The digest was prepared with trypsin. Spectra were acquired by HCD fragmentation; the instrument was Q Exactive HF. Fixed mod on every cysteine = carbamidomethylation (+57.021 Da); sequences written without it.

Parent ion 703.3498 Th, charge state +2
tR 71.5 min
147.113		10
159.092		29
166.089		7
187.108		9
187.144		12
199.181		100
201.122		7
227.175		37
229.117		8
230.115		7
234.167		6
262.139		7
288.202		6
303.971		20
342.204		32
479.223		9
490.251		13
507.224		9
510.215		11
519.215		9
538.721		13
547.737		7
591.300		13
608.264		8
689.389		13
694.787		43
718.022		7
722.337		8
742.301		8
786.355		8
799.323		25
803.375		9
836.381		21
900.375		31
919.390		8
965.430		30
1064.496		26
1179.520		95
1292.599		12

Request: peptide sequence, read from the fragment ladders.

Precursor m/z 703.3498, charge 2+, neutral mass 1404.685 Da.

y ladder, starting at 19.018 for water plus a proton, read from the C-terminus:
y1 147.113: +128.095 = K
y2 262.139: +115.026 = D
y4 490.251: +228.112 = a gap that fits D + L/I, or E + V, or M + P (order open)
y5 591.300: +101.049 = T
y6 722.337: +131.037 = M
y7 836.381: +114.044 = N
y8 965.430: +129.049 = E
y9 1064.496: +99.066 = V
y10 1179.520: +115.024 = D
y11 1292.599: +113.079 = L/I
Remaining mass between the last y ion and MH+: 113.09 = L/I

Here is the b series, read from the N-terminus and starting from a proton (1.007):
b2 227.175: +226.168 = tentatively L/I + L/I
b3 342.204: +115.029 = D

From these steps alone: LLDVENMT[gap 228.112]DK. Each L may be isoleucine.

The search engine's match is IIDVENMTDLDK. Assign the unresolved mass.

The gap of 228.112 is DL, calculated 228.111.
The peptide's calculated mass is 1404.681 Da.

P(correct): 0.99
Peak identities: y1 (147.113), y2 (262.139), y4 (490.251), y5 (591.300), y6 (722.337), y7 (836.381), y8 (965.430), y9 (1064.496), y10 (1179.520), y11 (1292.599), b2 (227.175), b3 (342.204), a2 (199.181), int(ID-28) (201.122), int(ID) (229.117)